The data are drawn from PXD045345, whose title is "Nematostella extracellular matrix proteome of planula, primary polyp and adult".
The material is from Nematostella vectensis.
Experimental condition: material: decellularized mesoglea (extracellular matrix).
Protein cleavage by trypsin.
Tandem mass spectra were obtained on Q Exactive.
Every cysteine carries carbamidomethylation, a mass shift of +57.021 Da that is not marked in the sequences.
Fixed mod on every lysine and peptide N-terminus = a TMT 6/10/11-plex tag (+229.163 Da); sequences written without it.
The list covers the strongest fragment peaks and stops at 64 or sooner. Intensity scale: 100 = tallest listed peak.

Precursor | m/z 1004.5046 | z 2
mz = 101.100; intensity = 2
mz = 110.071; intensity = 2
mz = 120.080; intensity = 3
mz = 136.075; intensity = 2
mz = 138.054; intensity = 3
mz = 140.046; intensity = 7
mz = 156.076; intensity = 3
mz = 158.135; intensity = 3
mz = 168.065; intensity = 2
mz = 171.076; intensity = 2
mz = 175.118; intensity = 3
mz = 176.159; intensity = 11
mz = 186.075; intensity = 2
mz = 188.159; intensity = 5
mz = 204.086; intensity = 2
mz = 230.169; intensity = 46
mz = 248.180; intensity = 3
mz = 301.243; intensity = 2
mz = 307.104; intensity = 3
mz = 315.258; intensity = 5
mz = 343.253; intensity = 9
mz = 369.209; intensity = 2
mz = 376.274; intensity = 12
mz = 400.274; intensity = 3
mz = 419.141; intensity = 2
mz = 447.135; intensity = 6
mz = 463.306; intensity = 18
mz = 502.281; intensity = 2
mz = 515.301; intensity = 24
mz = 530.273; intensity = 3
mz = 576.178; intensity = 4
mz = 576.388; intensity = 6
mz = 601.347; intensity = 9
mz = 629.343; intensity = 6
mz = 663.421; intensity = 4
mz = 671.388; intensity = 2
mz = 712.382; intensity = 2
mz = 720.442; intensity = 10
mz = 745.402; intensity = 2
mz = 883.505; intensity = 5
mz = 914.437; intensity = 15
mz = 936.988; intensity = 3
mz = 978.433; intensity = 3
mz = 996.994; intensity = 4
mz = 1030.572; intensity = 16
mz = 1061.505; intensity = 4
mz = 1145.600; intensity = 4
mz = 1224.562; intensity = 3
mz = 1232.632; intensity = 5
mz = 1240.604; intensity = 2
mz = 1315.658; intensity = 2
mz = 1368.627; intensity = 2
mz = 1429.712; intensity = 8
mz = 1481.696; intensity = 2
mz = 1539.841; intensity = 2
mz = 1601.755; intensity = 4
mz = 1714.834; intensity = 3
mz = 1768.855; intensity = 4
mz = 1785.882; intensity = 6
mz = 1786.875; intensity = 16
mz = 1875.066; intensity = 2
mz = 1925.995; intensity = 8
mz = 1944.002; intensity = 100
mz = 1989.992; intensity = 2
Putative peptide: LGDNM(ox)SDFYGSISK - 99%
Modifications: oxidation on M5 | Molecular formula: C82[13C]8H140N18[15N]2O29S | Calculated monoisotopic mass: 2007.0025 Da | Precursor error: -3.9 ppm | Protein's organism: Nematostella vectensis | Order not fixed by the main ion series: none
Explained peaks:
230.169,intact tag
515.301,b3+
463.306,y2+
1030.572,y7+
914.437,b7-CH4SO+
376.274,y1+
720.442,y5+
343.253,b1+
601.347,a4+
1429.712,y11-CH4SO+
629.343,b4+
576.388,y3+
883.505,y6+
315.258,a1+
1232.632,y9+
663.421,y4+
1145.600,y8+
1061.505,b8-CH4SO+
1601.755,y13-CH4SO+
978.433,b7+
1224.562,b9-CH4SO+
120.080,F immonium
400.274,b2+
1368.627,b11-CH4SO+
712.382,b5-CH4SO+
1481.696,b12-CH4SO+
136.075,Y immonium